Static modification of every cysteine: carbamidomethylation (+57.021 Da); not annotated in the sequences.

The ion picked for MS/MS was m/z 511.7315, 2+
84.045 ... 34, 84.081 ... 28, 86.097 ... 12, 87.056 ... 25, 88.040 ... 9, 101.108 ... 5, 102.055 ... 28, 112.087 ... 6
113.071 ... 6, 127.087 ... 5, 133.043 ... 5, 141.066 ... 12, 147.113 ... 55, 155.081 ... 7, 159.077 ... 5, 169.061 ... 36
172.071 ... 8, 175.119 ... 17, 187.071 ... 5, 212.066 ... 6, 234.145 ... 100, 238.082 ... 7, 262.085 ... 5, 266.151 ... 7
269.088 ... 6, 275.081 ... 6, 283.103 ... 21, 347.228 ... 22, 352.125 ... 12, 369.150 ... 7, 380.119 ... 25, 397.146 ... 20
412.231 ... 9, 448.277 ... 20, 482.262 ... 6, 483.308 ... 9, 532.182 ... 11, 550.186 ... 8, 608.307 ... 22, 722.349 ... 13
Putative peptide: EGNNCTLSK 99%
Calculated mass: 1021.4499 Da; Explained intensity: 73%; Bonds covered: 7 of 8; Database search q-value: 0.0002
Ions assigned: Imm-E-H2O = 84.045, Imm-K-NH3 = 84.081, Imm-L/I = 86.097, Imm-N = 87.056, Imm-K = 101.108, a1 = 102.055, Imm-C(cam) = 133.043, y1 = 147.113, a2 = 159.077, b2-H2O = 169.061, internal GN = 172.071, b2 = 187.071, y2 = 234.145, internal CT = 262.085, internal NC = 275.081, b3-H2O = 283.103, y3 = 347.228, b4-H2O = 397.146, y4 = 448.277, y5 = 608.307, y6 = 722.349

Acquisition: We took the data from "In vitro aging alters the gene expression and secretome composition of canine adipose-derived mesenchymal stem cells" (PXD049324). The sample was sourced from Canis lupus familiaris. Sample conditions: strain: adipose-derived mesenchymal stem cells; material: secretome (conditioned culture medium); health: healthy donor; medium: serum-free DMEM low glucose, 48 h; extract: TCA/deoxycholate protein precipitation, trypsin digest. Protease for the digest: trypsin. Spectrometer: Q Exactive Plus.